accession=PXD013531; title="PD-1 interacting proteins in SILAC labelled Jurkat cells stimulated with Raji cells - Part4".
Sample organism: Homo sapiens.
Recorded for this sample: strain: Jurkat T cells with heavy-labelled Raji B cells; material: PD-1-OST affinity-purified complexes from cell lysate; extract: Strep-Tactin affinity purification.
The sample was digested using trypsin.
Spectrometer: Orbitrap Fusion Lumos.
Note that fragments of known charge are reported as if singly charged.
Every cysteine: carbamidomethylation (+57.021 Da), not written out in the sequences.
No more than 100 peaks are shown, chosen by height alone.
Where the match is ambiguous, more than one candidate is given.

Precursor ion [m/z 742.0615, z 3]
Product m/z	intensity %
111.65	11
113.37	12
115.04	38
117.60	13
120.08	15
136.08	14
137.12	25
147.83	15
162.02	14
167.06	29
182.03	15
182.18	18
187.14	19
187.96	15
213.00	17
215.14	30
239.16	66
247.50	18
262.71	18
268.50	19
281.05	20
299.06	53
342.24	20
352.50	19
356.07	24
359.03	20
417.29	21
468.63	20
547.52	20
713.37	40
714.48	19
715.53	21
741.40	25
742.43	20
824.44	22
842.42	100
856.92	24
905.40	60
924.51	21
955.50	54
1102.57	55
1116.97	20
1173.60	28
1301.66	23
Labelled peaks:
mz,ion
713.37,y(6)
842.42,y(7)
955.50,y(8)
1102.57,y(9)
1173.60,y(10)
1301.66,y(11)
215.14,b(2)
824.44,b(8)
137.12,y(1)-H2O
187.14,a(2)
120.08,F immonium
Sequence: TLK(+8.01)PGTMSVQAFLEEANLMK(+8.01)
ID confidence: highly likely
Close rivals: nothing close
Modifications: a heavy SILAC label on K3 and a heavy SILAC label on K20
Formula: C85[13C]12H162N20[15N]4O30S2
Cleavages seen: 8 of 19
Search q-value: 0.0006
Residues the ladder does not order: T1-L2, K3-S8, E15-K20